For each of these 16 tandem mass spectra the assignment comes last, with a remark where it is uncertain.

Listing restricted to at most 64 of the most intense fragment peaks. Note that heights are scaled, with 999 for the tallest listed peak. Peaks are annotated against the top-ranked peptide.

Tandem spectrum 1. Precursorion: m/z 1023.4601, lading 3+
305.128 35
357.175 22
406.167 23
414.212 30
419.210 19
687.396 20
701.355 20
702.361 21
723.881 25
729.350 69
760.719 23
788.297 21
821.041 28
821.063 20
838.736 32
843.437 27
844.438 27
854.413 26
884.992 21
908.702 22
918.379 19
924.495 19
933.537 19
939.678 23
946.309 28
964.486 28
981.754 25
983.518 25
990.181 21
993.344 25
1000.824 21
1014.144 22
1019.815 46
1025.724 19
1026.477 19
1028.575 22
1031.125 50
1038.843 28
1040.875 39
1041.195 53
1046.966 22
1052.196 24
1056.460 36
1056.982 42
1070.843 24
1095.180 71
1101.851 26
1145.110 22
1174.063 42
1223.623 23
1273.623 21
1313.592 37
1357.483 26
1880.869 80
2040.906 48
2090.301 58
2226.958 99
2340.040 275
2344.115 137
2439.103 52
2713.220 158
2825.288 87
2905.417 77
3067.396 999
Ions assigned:
1880.87 → y16
2040.91 → y17 +C[Carbamidomethyl]
1056.46 → y18^2 +A
2226.96 → y19 +D
2340.04 → y20 +L
2439.10 → y21 +V
2825.29 → y25
357.18 → b3 +DQI
729.35 → b7
701.36 → a7
Interpretation: DQISDAVLDAC[Carbamidomethyl]LEQDPDSKVAC[Carbamidomethyl]ETC[Carbamidomethyl]TK
Probability: 0.85
Residues whose order the peaks leave open: D1-Q2, S4-A6, L12-K27

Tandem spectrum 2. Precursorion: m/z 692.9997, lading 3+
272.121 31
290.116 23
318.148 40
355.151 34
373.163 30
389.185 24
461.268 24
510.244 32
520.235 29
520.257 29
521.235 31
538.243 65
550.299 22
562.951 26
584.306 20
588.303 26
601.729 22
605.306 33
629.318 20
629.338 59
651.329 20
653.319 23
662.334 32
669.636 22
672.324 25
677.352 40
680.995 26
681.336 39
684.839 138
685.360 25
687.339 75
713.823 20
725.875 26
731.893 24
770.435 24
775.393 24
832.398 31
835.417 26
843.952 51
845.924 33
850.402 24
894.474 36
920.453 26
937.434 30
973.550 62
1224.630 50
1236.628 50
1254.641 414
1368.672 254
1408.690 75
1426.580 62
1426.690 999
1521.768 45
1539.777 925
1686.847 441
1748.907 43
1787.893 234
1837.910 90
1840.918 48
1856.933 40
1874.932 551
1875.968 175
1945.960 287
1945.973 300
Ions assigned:
584.31 → y9^2
1254.64 → y10 +S
1426.69 → y12 +GN[Deamidated]
1539.78 → y13 +I
1686.85 → y14 +F
1787.89 → y15 +T
1874.93 → y16 +S
1945.96 → y17 +A
538.24 → b5
651.33 → b6 +I
461.27 → y3-NH3
1236.63 → y10-H2O
1408.69 → y12-H2O
1521.77 → y13-H2O
835.42 → y14-NH3^2
1856.93 → y16-H2O
373.16 → b4-H2O
520.24 → b5-H2O
510.24 → a5
687.34 → precursor-NH3^3
Interpretation: MASTFIGN[Deamidated]STSIQEMFRR
Probability: 0.80

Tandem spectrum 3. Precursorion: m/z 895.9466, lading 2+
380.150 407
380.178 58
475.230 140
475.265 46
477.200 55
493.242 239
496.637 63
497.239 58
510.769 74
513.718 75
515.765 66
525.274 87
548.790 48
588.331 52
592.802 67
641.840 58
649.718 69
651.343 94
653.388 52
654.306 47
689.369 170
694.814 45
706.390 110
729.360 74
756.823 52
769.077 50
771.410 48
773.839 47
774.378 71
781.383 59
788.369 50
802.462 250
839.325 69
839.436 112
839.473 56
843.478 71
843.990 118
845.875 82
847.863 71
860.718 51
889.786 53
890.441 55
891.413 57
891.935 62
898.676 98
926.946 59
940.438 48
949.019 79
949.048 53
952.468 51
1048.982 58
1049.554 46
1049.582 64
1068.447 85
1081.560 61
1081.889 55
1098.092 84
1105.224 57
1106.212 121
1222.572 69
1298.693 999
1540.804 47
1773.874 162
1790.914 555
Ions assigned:
475.23 → y4
689.37 → y6 +TI
802.46 → y7 +I
1298.69 → y12
706.39 → y13^2 +L
1540.80 → y14 +E
380.15 → b3 +SYE
493.24 → b4 +L
592.80 → y11-NH3^2
1790.91 → precursor
497.24 → int(PDGQV)
Interpretation: SYELPDGQVITIGGE[Carbamidomethyl]R
Probability: 0.35

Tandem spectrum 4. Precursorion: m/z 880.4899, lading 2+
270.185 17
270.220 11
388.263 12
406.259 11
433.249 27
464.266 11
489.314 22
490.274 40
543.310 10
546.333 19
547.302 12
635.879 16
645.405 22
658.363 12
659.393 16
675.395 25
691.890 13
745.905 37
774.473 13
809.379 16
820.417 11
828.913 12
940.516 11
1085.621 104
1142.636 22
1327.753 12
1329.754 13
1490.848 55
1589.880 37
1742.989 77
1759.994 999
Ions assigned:
388.26 → y3 +QLK
489.31 → y4 +T
645.41 → y6 +GV
1085.62 → y10
543.31 → y10^2
635.88 → y11^2 +K[Carbamidomethyl]
1327.75 → y12 +G
745.91 → y13^2 +Y
1589.88 → y14 +V
270.19 → b3 +GIV
433.25 → b4 +Y
490.27 → b5 +G
675.40 → b6 +K[Carbamidomethyl]
658.36 → b6-NH3
1759.99 → precursor
Interpretation: GIVYGK[Carbamidomethyl]PTNQGVTQLK
Probability: 0.40

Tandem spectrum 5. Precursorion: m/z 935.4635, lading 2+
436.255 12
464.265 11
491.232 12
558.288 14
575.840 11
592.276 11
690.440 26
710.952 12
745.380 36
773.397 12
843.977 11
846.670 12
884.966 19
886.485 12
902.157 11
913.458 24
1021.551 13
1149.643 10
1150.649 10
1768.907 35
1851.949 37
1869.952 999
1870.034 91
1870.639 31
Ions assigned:
464.27 → y4
690.44 → y6 +IL
1021.55 → y9 +DTD
1149.64 → y10 +K
1768.91 → y15
884.97 → y15^2
1869.95 → precursor
1150.65 → y10 M+1
Interpretation: TPEYETKDTDILAAFR
Probability: 0.90
Residues whose order the peaks leave open: P2-T6, D8-D10, A13-R16

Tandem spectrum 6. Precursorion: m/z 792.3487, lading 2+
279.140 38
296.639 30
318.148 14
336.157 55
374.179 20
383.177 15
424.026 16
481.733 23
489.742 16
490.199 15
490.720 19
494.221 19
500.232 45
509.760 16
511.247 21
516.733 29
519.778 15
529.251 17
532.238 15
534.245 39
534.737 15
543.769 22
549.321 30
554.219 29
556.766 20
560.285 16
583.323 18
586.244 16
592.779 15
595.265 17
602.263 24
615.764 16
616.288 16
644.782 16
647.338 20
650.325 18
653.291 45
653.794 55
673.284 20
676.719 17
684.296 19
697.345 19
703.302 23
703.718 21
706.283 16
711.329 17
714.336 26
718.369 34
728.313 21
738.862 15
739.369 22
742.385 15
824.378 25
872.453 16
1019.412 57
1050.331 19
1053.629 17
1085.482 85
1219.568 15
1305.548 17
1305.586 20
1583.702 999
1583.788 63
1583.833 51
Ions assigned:
336.16 → y3 +GPY
586.24 → y5 +SY
673.28 → y6 +S
824.38 → b9
1085.48 → b12 +SSS
1305.55 → b14 +YG
653.29 → b14^2
318.15 → y3-H2O
534.25 → b6-H2O
490.72 → b11-H2O^2
534.74 → b12-NH3^2
615.76 → b13-H2O^2
653.79 → b14^2 M+1
Interpretation: GRHGSGSGQSSSYGPY
Probability: 0.85
Residues whose order the peaks leave open: G1-Q9, P15-Y16

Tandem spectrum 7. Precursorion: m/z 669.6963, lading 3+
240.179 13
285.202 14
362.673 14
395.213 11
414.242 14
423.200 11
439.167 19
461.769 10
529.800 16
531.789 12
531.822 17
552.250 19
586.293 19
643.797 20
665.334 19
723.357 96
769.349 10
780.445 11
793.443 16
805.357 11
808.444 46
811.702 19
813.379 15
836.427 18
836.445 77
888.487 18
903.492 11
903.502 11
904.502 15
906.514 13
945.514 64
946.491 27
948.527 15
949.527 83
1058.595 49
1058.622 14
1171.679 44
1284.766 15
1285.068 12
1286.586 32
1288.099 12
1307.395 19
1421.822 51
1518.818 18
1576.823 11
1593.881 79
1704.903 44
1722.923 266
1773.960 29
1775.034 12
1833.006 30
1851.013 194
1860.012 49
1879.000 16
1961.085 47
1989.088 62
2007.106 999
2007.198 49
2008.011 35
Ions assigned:
888.49 → y7
945.51 → y8 +G
1058.60 → y9 +I
529.80 → y9^2
1171.68 → y10 +I
1284.77 → y11 +I
1421.82 → y12 +H
1593.88 → y14 +GD
1722.92 → y15 +E
1851.01 → y16 +K
414.24 → b3 +[Carbamidomethyl]-VKE
586.29 → b5 +GD
723.36 → b6 +H
836.45 → b7 +I
949.53 → b8 +I
1773.96 → b15
1704.90 → y15-H2O
1833.01 → y16-H2O
808.44 → a7
2007.11 → precursor
439.17 → int(EGDH)
Interpretation: [Carbamidomethyl]-VKEGDHIIIGQC[Carbamidomethyl]RPLSK
Probability: 0.40
Lower-ranked matches: [Carbamidomethyl]-VKEGDHLIIGQC[Carbamidomethyl]RPLSK 0.40; VK[Carbamidomethyl]EGDHIIIGQC[Carbamidomethyl]RPLSK 0.10

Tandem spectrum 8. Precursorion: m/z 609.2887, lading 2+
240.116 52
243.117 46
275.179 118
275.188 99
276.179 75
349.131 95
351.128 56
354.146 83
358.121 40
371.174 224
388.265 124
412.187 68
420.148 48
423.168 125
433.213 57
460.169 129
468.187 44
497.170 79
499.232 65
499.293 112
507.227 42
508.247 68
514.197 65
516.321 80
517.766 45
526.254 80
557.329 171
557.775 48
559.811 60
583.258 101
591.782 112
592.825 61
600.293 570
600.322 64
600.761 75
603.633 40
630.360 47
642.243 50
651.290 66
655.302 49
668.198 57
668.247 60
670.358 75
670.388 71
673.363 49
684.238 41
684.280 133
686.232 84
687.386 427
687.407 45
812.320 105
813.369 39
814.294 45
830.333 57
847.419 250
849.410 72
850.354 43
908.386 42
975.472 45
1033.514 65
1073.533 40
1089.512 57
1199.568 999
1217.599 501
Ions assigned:
275.18 → y3 +GAK
388.27 → y4 +I
516.32 → y5 +Q
630.36 → y6 +N
687.39 → y7 +G
847.42 → y8 +C[Carbamidomethyl]
975.47 → y9 +Q
1089.51 → y11 +GG
371.17 → b4
830.33 → b8
499.29 → y5-NH3
670.36 → y7-NH3
508.25 → y10-NH3^2
354.15 → b4-NH3
812.32 → b8-H2O
600.29 → precursor-H2O^2
460.17 → int(QC[Carbamidomethyl]GN)
Interpretation: QGGQC[Carbamidomethyl]GNQIGAK
Probability: 0.99
Residues whose order the peaks leave open: G10-K12

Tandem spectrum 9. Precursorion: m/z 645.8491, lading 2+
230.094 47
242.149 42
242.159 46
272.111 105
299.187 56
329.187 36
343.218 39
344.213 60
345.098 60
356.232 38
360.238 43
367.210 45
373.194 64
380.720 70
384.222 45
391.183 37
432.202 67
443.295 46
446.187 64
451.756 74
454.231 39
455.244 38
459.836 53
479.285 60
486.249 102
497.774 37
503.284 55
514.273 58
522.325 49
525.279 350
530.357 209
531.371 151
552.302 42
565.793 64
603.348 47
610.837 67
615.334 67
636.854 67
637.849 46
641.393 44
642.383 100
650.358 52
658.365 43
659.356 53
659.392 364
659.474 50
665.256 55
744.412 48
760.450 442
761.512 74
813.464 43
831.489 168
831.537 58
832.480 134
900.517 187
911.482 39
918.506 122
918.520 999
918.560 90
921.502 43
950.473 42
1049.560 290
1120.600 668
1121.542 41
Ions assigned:
360.24 → y2 +K[Carbamidomethyl]R
659.39 → y5 +EGL
760.45 → y6 +T
380.72 → y6^2
831.49 → y7 +A
918.51 → y8 +S
1049.56 → y9 +M
525.28 → y9^2
1120.60 → y10 +A
242.15 → b3 +AVA
373.19 → b4 +M
343.22 → y2-NH3
813.46 → y7-H2O
636.85 → precursor-H2O^2
356.23 → int(GLK[Carbamidomethyl])
Interpretation: AVAMSATEGLK[Carbamidomethyl]R
Probability: 0.70

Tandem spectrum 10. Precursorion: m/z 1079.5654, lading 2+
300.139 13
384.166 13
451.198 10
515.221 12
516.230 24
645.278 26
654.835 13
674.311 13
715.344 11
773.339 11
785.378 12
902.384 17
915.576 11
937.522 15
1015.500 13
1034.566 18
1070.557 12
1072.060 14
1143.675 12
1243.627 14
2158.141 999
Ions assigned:
915.58 → y8
1143.68 → y10 +ID
516.23 → b4
715.34 → b13^2
1070.56 → precursor-H2O^2
Interpretation: [Carbamidomethyl]-GHYTEGAELIDSVLDVVRK
Probability: 0.20
Lower-ranked matches: GH[Carbamidomethyl]YTEGAELIDSVLDVVRK 0.15

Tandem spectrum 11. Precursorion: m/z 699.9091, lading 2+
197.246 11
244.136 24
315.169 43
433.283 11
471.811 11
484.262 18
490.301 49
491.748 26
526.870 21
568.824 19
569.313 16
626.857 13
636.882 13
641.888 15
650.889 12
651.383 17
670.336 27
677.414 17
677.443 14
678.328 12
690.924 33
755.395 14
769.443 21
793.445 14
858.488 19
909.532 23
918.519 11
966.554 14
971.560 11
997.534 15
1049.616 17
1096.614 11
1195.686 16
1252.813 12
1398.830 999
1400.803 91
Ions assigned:
433.28 → y3 +TK[Carbamidomethyl]K
490.30 → y4 +G
858.49 → y7 +RPD
971.56 → y8 +I
315.17 → b3 +VNT
909.53 → b8
966.55 → b9 +G
626.86 → b11^2 +TK[Carbamidomethyl]
Interpretation: VNTLIRPDGTK[Carbamidomethyl]K
Probability: 0.35

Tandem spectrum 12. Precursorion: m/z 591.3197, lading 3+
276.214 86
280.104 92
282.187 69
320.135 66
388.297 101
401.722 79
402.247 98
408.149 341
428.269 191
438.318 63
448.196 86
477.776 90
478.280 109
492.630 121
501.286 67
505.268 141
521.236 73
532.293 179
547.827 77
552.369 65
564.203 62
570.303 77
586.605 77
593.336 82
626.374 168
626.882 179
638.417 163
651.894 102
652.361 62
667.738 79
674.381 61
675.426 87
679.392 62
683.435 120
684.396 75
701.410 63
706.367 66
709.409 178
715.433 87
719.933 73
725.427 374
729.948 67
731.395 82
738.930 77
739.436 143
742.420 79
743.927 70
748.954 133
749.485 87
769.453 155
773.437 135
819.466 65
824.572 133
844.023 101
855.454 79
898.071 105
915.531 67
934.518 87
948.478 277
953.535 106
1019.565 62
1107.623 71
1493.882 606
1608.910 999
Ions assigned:
388.30 → y3 +LKK
725.43 → y6 +SSY
953.54 → y8 +EV
626.37 → y10^2 +IK[Carbamidomethyl]
1493.88 → y12 +EI
1608.91 → y13 +D
408.15 → b3 +YDE
521.24 → b4 +I
948.48 → b7 +IK[Carbamidomethyl]E
738.93 → y12-NH3^2
Interpretation: YDEIIK[Carbamidomethyl]EVSSYLKK
Probability: 0.70

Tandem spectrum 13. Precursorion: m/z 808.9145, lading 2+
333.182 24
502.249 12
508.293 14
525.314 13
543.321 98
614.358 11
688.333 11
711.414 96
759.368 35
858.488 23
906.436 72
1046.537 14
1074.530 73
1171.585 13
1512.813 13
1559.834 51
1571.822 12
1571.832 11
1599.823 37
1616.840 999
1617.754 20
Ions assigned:
333.18 → y2 +E[Carbamidomethyl]K
543.32 → y4 +PI
614.36 → y5 +A
711.41 → y6 +P
858.49 → y7 +F
688.33 → b6
759.37 → b7 +A
906.44 → b8 +F
502.25 → b9^2 +P
1074.53 → b10 +A
1171.59 → b11 +P
525.31 → y4-H2O
1046.54 → a10
1616.84 → precursor
Interpretation: C[Carbamidomethyl]RVNSAAFPAPIE[Carbamidomethyl]K
Probability: 0.65
Lower-ranked matches: C[Carbamidomethyl]RVNSAAFPAPIEK[Carbamidomethyl] 0.10

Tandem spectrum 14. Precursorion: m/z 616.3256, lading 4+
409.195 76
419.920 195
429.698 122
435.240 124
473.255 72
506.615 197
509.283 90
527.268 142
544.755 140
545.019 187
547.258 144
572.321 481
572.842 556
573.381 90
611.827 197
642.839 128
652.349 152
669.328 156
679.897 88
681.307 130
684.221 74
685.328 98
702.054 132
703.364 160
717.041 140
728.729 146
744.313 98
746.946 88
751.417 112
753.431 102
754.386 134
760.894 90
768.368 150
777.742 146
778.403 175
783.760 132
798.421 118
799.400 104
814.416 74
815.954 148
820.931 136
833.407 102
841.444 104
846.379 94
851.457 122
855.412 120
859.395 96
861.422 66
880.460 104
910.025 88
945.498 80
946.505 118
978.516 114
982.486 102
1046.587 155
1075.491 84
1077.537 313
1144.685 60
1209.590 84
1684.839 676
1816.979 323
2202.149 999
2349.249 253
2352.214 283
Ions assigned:
573.38 → y4
1046.59 → y8
572.32 → y9^2 +P
506.62 → y12^3 +C[Carbamidomethyl]TL
815.95 → y13^2 +I
1816.98 → y15 +AD
2202.15 → y18 +TFH
2349.25 → y19 +F
783.76 → y19^3
509.28 → b4
945.50 → b8
473.26 → b8^2
611.83 → precursor-H2O^4
Interpretation: LFTFHADIC[Carbamidomethyl]TLPDTEKQIK[Carbamidomethyl]K
Probability: 0.35

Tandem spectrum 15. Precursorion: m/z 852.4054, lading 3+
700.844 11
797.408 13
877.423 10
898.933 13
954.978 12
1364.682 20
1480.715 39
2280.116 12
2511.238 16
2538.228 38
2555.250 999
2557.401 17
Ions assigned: no assignments
Interpretation: unknown

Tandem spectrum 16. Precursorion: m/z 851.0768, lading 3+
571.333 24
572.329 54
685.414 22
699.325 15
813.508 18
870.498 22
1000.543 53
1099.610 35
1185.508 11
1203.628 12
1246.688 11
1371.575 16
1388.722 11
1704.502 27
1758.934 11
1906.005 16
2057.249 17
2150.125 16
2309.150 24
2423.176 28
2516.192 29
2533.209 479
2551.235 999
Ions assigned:
813.51 → y7
1758.93 → y15
1906.01 → y16 +F
2423.18 → y20
1185.51 → b9
1371.58 → b11 +GE
2551.24 → precursor
Interpretation: QNC[Carbamidomethyl]DQFEKLGEYGFQNALIVR plus a sodium ion in place of a proton (+21.982 Da), site not determined
Probability: 0.40

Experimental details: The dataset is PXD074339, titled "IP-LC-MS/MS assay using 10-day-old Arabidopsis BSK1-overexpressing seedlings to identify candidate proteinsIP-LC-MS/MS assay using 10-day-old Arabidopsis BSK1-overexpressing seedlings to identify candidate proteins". The material is from Arabidopsis thaliana. For digestion, trypsin was used. Setup: timsTOF Pro, CID.